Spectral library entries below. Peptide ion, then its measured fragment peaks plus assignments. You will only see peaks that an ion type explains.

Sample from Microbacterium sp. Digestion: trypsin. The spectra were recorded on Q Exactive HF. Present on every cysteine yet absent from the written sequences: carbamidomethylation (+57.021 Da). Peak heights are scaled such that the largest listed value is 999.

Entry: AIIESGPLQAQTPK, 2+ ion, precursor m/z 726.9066
129.102   472 <y1-18>; 147.112   280 <y1>; 157.133   612 <a2>; 185.130   617 <b2>; 226.155   124 <y2-18>; 243.134   192 <int IE>
244.165   999 <y2>; 298.215   101 <b3>; 345.215   112 <y3>; 544.310   102 <y5>; 882.506   344 <y8>; 939.525   428 <y9>
1026.564   410 <y10>; 1155.590   134 <y11>
Reliability: 99%

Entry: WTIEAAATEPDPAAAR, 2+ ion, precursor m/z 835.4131
159.092   86 <Imm-W>; 270.124   154 <b2-18>; 485.283   999 <y5>; 697.365   456 <y7>; 826.414   126 <y8>; 927.459   125 <y9>
998.483   270 <y10>; 1069.519   326 <y11>; 1140.558   157 <y12>; 1382.702   101 <y14>
Reliability: 99%

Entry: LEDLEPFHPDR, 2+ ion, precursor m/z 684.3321
102.056   83 <Imm-E>; 110.072   116 <Imm-H>; 175.119   226 <y1>; 201.123   111 <int DL-28>; 215.139   319 <a2>; 229.119   95 <int DL>
243.134   293 <b2>; 245.077   36 <int ED>; 340.151   35 <b3-18>; 358.161   507 <b3>; 382.191   27 <int PFH>; 387.199   331 <y3>
443.252   72 <a4>; 471.250   38 <b4>; 487.201   30 <int EDLE>; 524.258   70 <y4>; 768.378   999 <y6>; 879.413   32 <y7-18>
897.423   194 <y7>; 981.472   25 <b8>; 1010.507   81 <y8>; 1125.530   225 <y9>
Reliability: 99%

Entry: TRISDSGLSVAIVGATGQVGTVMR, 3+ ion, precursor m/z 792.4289
171.113   30 <int GL>; 173.093   40 <int AT>; 175.119   290 <y1>; 183.113   34 <int IS-18>; 185.129   51 <int AI>; 185.165   55 <int IV-28>
186.087   36 <int GQ>; 187.108   50 <int SV>; 201.123   51 <int IS>; 212.103   36 <int GAT-18>; 213.160   49 <int IV>; 230.114   105 <int GAT>
240.136   41 <int SGL-18>; 258.147   59 <int SGL>; 287.135   42 <int TGQ>; 306.161   188 <y2>; 329.182   42 <int VGAT>; 499.767   51 <b10-18^2>
506.276   116 <y4>; 563.297   377 <y5>; 573.300   103 <b5>; 662.361   224 <y6>; 717.360   55 <b7>; 790.425   132 <y7>
847.447   598 <y8>; 899.458   297 <b9-18>; 948.496   387 <y9>; 988.538   37 <a10>; 1016.538   108 <b10>; 1019.530   219 <y10>
1058.541   129 <y11-18>; 1076.554   999 <y11>; 1087.576   780 <b11>; 1157.605   48 <y12-18>; 1172.667   119 <a12>; 1175.627   330 <y12>
1200.651   340 <b12>; 1288.715   35 <y13>; 1289.725   43 <y13+i>; 1299.723   93 <b13>; 1300.723   94 <b13+i>
Reliability: 99%